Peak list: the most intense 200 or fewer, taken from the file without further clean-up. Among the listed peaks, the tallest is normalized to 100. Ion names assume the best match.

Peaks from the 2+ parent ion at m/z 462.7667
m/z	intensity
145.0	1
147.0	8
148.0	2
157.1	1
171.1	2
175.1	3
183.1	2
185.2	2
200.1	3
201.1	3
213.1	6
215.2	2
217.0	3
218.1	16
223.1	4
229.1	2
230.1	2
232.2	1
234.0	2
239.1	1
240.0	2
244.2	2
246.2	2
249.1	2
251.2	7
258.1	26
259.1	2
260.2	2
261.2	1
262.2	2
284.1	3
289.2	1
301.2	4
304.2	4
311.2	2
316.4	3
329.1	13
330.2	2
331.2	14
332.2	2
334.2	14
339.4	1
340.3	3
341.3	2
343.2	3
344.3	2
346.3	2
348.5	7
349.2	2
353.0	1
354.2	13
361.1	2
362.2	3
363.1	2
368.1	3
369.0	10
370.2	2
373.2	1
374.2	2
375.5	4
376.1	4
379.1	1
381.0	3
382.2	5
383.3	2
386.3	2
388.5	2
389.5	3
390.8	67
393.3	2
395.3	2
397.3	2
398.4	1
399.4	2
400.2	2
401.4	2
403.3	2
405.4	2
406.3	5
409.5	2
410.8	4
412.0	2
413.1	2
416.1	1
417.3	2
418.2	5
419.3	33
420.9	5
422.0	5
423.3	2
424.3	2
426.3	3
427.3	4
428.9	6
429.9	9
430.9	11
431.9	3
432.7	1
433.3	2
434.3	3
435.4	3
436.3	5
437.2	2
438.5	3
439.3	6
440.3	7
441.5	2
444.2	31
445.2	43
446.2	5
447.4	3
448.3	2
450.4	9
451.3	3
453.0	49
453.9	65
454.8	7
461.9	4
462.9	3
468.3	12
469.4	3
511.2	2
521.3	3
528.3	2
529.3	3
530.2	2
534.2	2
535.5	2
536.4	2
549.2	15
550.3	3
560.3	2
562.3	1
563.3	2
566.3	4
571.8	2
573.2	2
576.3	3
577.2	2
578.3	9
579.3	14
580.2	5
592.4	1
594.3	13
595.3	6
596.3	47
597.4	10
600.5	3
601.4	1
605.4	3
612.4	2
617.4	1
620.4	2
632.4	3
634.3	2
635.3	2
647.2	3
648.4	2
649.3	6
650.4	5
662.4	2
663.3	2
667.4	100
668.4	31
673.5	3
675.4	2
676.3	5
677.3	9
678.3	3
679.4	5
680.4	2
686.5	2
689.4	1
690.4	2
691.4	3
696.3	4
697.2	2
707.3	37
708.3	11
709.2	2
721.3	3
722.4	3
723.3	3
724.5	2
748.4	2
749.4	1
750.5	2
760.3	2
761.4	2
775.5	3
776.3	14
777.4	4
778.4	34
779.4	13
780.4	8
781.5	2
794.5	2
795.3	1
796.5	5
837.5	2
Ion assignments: y1 147.0, y2 218.1, y3 331.2, y4 468.3, y5 596.3, y6 667.4, y6²⁺ 334.2, y7 780.4, y7²⁺ 390.8, y8²⁺ 419.3, b3 258.1, b4 329.1, b6 594.3, b7 707.3, b7²⁺ 354.2, b8 778.4, y5-H2O 578.3, y5-NH3 579.3, b6-H2O 576.3, p-H2O²⁺ 453.9, y4 M+1 469.4, y5-NH3 M+1 580.2, b6 M+1 595.3, y5 M+1 597.4, y6 M+1 668.4, b7 M+1 708.3, b8 M+1 779.4, y7 M+1 781.5
Sequence: SGLAQHIAK (99%)
Error: -0.0 ppm; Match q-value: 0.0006; Observed mass: 923.519 Da; Residues whose order the peaks leave open: none

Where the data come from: Protease used: trypsin. Instrument: LTQ Orbitrap Velos, CID. MS2 resolution: low (0.5 m/z tolerance).